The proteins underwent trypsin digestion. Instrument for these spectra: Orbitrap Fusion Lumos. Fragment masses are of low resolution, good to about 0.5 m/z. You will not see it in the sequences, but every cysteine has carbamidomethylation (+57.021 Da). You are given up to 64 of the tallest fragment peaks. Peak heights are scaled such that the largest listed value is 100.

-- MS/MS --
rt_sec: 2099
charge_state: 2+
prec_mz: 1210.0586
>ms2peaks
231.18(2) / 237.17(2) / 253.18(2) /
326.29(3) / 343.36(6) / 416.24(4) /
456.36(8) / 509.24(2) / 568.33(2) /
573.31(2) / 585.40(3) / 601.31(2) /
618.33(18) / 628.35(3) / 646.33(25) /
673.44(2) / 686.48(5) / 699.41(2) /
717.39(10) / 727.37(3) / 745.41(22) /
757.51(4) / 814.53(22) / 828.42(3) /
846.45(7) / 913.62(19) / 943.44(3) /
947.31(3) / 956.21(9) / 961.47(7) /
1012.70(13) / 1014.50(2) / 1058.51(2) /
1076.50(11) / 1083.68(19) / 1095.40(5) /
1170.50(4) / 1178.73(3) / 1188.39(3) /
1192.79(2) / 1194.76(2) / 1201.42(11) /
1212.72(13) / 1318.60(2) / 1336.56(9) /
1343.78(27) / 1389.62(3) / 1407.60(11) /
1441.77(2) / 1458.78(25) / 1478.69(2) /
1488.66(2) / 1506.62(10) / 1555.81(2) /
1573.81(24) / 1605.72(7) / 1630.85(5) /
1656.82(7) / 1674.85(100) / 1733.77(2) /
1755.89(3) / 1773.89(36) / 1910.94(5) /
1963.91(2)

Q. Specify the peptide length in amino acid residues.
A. The peptide has 22 residues.

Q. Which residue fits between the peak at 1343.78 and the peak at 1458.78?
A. That is a gap of 115.00, so it matches aspartate (D) (residue mass 115.03).

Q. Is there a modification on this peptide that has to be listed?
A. None.

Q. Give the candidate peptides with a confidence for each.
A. TEYDHVTDDMEAVVGATELPAR
Certainty: 99%
Close rivals: none

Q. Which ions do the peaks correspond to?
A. {"b2": 231.18, "y3-NH3": 326.29, "y3": 343.36, "y4": 456.36, "b4": 509.24, "y5-NH3": 568.33, "y5": 585.40, "a5": 618.33, "b5-H2O": 628.35, "b5": 646.33, "y6": 686.48, "a6": 717.39, "b6-H2O": 727.37, "b6": 745.41, "y7": 757.51, "y8": 814.53, "b7-H2O": 828.42, "b7": 846.45, "y9": 913.62, "b8-H2O": 943.44, "y18++": 956.21, "b8": 961.47, "y10": 1012.70, "b9-H2O": 1058.51, "b9": 1076.50, "y11": 1083.68, "y12-H2O": 1194.76, "parent-H2O++": 1201.42, "y12": 1212.72, "b11-H2O": 1318.60, "b11": 1336.56, "y13": 1343.78, "b12-H2O": 1389.62, "b12": 1407.60, "y14-NH3": 1441.77, "y14": 1458.78, "a13": 1478.69, "b13-H2O": 1488.66, "b13": 1506.62, "y15-H2O": 1555.81, "y15": 1573.81, "b14": 1605.72, "y16-H2O": 1656.82, "y16": 1674.85, "b16": 1733.77, "y17-H2O": 1755.89, "y17": 1773.89, "y18": 1910.94, "b18": 1963.91}